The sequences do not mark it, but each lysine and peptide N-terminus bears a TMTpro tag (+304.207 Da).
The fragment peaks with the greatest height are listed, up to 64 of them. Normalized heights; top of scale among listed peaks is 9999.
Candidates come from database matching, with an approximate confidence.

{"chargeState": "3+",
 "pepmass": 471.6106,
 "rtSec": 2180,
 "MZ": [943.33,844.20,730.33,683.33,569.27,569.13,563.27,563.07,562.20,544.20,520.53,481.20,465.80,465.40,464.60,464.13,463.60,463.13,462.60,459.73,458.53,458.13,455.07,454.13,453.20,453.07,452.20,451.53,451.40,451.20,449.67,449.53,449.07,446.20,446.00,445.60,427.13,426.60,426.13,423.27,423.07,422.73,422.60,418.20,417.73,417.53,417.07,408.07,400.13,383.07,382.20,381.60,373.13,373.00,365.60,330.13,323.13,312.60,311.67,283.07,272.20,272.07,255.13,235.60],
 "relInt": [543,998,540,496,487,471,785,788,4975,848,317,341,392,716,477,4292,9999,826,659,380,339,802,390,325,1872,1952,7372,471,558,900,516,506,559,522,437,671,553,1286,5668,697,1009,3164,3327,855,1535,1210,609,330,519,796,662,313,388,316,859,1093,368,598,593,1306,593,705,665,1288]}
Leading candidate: GSLPANVPTPR [99%]
Modified residues: only the fixed ones
Chemical formula: C56[13C]7H106N16[15N]2O18
Intensity explained: 39%
Bonds covered: 6 of 10
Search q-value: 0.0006
Source protein: Cleavage stimulation factor subunit 2 (CSTF2, P33240)
Residues whose order the peaks leave open: G1-L3, P4-A5, P10-R11
Fragment annotation: y4++ 235.60, y2 272.07, b5++ 365.60, y3 373.13, y8-NH3++ or y8-H2O++ 417.73, b6++ 422.60, y8++ 426.13, b7-H2O++ 463.60, b3-H2O 544.20, b3 or b9-H2O++ 562.20, y5 569.27, y6 683.33, b5 730.33

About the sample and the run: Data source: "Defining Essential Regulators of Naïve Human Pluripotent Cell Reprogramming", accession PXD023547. Species: Homo sapiens. Recorded for this sample: material: pluripotent stem cell chromatin; extract: anti-PCGF3+5 chromatin immunoprecipitation (RIME). Proteins were proteolysed with trypsin. Which instrument and fragmentation? Orbitrap Fusion Lumos and CID. The fragment scans are low resolution (about ±0.5 m/z).